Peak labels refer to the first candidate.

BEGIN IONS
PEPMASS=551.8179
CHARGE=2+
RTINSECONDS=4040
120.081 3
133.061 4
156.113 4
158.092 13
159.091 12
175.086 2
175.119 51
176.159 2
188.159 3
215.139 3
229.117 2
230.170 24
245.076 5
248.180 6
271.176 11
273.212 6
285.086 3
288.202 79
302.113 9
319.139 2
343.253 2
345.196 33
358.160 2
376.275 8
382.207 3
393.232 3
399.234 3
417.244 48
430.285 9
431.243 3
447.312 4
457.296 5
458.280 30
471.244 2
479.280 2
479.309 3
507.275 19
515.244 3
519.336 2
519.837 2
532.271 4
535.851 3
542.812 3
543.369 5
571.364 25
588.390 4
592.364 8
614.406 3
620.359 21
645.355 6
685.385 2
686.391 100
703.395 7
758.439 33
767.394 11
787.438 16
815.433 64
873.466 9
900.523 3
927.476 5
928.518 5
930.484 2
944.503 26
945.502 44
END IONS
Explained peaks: 175.119 (y(1) +R), 288.202 (y(2) +L), 417.244 (y(3) +E), 532.271 (y(4) +D), 645.355 (y(5) +I), 758.439 (y(6) +L), 345.196 (b(1) +(tmt)-D), 458.280 (b(2) +L), 571.364 (b(3) +I), 686.391 (b(4) +D), 815.433 (b(5) +E), 928.518 (b(6) +L), 158.092 (y(1)-NH3), 271.176 (y(2)-NH3), 399.234 (y(3)-H2O), 515.244 (y(4)-NH3), 430.285 (a(2)), 543.369 (a(3)), 787.438 (a(5)), 900.523 (a(6)), 542.812 (precursor-H2O^2), 229.117 (internal ID), 245.076 (internal DE), 358.160 (internal IDE), 471.244 (internal LIDE), 230.170 (tag ion)
Candidates:
- (tmt)-DLIDELR | low
- (tmt)-DLLDELR | low

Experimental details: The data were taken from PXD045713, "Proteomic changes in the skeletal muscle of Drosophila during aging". The sample was prepared from Drosophila melanogaster. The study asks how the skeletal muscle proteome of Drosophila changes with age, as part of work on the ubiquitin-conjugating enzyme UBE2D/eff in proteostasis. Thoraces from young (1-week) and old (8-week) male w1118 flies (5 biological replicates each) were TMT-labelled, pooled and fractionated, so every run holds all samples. Conditions of this sample: run type: fraction series; strain: w1118; material: thorax (skeletal muscle), male; mixed conditions: age 1 week and 8 weeks; fraction: 5. Proteolysis: trypsin. Run on Orbitrap Fusion, fragmented with HCD.